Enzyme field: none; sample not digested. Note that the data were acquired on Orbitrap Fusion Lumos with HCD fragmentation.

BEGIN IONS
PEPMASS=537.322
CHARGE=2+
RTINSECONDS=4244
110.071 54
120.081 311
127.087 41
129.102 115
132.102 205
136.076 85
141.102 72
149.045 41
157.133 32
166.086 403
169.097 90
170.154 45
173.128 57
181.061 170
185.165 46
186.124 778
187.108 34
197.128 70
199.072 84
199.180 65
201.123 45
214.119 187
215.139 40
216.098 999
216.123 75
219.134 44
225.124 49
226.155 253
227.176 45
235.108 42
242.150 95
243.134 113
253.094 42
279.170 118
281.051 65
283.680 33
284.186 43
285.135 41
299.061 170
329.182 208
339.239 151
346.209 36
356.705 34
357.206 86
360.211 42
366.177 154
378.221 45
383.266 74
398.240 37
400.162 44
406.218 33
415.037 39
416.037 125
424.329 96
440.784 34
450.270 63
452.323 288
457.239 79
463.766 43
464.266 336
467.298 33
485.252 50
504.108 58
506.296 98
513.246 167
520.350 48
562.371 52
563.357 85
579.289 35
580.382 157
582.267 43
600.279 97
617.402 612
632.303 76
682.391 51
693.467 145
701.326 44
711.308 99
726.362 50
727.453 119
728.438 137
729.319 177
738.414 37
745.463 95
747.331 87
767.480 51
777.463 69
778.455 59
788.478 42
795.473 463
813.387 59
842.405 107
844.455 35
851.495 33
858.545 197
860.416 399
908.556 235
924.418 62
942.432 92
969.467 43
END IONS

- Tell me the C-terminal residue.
  Phenylalanine (F).

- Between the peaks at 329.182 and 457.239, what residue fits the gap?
  Delta = 128.057; match: glutamine (Q) (residue mass 128.059).

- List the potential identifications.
  SQIQPKLIF (confidence 99%)

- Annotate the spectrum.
  120.081 Imm-F
166.086 y1+
199.072 b2-NH3+
216.098 b2+
279.170 y2+
329.182 b3+
339.239 PKL internal
398.240 b7++
452.323 PKLI internal
457.239 b4+
467.298 IQPK internal
520.350 y4+
617.402 y5+
682.391 b6+
728.438 y6-NH3+
745.463 y6+
767.480 a7+
777.463 b7-H2O+
795.473 b7+
858.545 y7+
908.556 b8+
Apparently also in the isolation window: NVLDHFSEL (2+, m/z 537.27): y1+ 132.102, b2+ 214.119, b5+ 579.289, y5+ 632.303, b6+ 726.362, y6+ 747.331, b7+ 813.387, y7+ 860.416, b8+ 942.432